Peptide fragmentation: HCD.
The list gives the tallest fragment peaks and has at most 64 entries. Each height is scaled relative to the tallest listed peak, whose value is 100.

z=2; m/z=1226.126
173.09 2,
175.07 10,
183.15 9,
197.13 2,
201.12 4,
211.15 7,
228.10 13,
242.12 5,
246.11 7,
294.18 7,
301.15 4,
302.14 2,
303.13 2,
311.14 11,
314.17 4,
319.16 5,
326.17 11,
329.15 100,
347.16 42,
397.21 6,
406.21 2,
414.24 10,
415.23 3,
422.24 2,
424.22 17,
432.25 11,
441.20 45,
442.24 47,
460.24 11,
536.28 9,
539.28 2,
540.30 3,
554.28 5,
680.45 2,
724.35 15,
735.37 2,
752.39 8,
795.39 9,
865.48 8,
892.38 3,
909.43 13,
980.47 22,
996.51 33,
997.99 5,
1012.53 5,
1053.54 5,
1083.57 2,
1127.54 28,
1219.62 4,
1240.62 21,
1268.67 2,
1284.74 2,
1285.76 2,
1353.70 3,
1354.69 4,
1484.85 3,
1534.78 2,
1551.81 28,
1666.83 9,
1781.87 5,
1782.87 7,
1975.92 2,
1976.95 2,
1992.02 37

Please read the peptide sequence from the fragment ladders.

A precursor at m/z 1226.126 with charge 2+ means a neutral mass of 2450.237 Da.

The y series goes from the C-terminus, and its starting value is water plus a proton (19.018):
y2 294.18: +275.16 = possibly F + K (order not shown)
y3 422.24: +128.06 = Q
y4 536.28: +114.04 = N
y6 724.35: +188.07 = possibly G + M, or S + T (order not shown)
y7 795.39: +71.04 = A
y8 909.43: +114.04 = N
y9 980.47: +71.04 = A
y10 1127.54: +147.07 = F
y11 1240.62: +113.08 = L/I
y12 1353.70: +113.08 = L/I
y14 1551.81: +198.11 = possibly P + T (order not shown)
y15 1666.83: +115.02 = D
y16 1781.87: +115.04 = D
y18 1992.02: +210.15 = possibly L/I + P (order not shown)
The last y ion falls 459.22 short of MH+, which corresponds to a gap, left open

From a start of one proton (1.007), the b ions read from the N-terminal end:
b2 175.07: +174.06 = tentatively S + S
b3 246.11: +71.04 = A
b4 347.16: +101.05 = T
b5 460.24: +113.08 = L/I

That gives <gap 174.06>ATL<gap 210.15>DD<gap 198.11>LLFANA<gap 188.07>NQ<gap 275.16>; these steps do not settle the rest. Mass does not tell L from I, so L stands for either.

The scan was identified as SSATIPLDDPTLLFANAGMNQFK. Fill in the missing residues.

174.06 = SS (calculated 174.064)
210.15 = PL (calculated 210.137)
198.11 = PT (calculated 198.100)
188.07 = GM (calculated 188.062)
275.16 = FK (calculated 275.163)
Calculated mass 2450.215 Da; observed 2450.237 Da.

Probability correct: 99%
Peak labels:
y2	294.18
y3	422.24
y4	536.28
y6	724.35
y7	795.39
y8	909.43
y9	980.47
y10	1127.54
y11	1240.62
y12	1353.70
y14	1551.81
y15	1666.83
y16	1781.87
y18	1992.02
y18 2+	996.51
b2	175.07
b3	246.11
b4	347.16
b5	460.24
y14-NH3	1534.78
b3-H2O	228.10
b4-H2O	329.15
b5-H2O	442.24
b6-H2O	539.28
a4	319.16
a5	432.25
int AT	173.09
int IP-CO	183.15
int IP	211.15
int PLD	326.17
int PLDD	441.20
y16 iso1	1782.87